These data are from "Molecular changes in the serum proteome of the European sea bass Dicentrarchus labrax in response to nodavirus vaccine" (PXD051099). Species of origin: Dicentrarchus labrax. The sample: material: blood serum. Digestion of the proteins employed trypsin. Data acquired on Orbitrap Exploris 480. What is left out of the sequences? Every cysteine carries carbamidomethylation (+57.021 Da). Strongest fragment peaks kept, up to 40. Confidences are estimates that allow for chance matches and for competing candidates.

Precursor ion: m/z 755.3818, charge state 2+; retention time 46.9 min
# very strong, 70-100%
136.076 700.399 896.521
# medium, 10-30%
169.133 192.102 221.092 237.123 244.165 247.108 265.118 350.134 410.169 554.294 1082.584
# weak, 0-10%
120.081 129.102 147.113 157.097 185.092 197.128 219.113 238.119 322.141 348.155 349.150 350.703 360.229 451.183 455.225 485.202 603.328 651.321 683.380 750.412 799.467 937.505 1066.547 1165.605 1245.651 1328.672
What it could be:
  YTYGQ(+0.98)PVPGSVNVK (prob. 99%)
Precursor error: -1.4 ppm; Intensity explained: 78%; Backbone bonds with an ion: 7 of 13; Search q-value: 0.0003
Matched peaks: 147.11 is y1 | 700.40 is y7 | 350.70 is y7++ | 799.47 is y8 | 896.52 is y9 | 1082.58 is y11 | 1245.65 is y12 | 265.12 is b2 | 485.20 is b4 | 129.10 is y1-H2O | 247.11 is b2-H2O | 410.17 is b3-H2O | 237.12 is a2 | 169.13 is int PV-CO | 197.13 is int PV | 221.09 is int YG | 322.14 is int TYG | 350.13 is int YGQ(+0.98) | 451.18 is int TYGQ(+0.98) | 455.23 is int PGSVN | 554.29 is int PGSVNV | 136.08 is imm. Y